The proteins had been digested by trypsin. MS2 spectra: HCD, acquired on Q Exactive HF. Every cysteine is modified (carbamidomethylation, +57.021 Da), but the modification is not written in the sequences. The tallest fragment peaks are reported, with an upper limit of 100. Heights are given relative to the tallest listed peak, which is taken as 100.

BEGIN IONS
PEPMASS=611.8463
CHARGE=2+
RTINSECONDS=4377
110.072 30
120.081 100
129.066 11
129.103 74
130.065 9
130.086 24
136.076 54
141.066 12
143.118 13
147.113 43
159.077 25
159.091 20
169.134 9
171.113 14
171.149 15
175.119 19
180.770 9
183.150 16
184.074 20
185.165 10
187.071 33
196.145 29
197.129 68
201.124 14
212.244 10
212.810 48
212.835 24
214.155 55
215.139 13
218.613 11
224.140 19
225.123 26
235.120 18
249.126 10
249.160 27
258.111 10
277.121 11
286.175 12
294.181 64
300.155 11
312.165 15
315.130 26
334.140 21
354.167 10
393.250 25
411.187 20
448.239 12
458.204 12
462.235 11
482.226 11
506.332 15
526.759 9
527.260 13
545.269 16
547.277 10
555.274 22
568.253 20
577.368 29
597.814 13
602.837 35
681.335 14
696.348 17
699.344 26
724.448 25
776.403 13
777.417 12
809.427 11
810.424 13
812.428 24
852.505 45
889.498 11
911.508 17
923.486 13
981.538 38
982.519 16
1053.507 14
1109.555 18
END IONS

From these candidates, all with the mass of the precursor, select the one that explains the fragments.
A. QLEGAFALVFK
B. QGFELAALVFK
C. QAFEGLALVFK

Option A. How many b and y ions match? 8 for A, 5 for B and 5 for C.

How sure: confident
Fragment matches: y(1) at 147.113, y(2) at 294.181, y(3) at 393.250, y(4) at 506.332, y(5) at 577.368, y(6) at 724.448, y(8) at 852.505, y(9) at 981.538, y(1)-18 at 129.103, y(1)-17 at 130.086, b(2)-18 at 224.140, b(2)-17 at 225.123, b(3)-17 at 354.167, b(4)-17 at 411.187, b(5)-17 at 482.226, b(7)-18 at 699.344, b(8)-18 at 812.428, b(9)-18 at 911.508, a(2) at 214.155, parent-18^2+ at 602.837, int. LEG at 300.155, immonium F at 120.081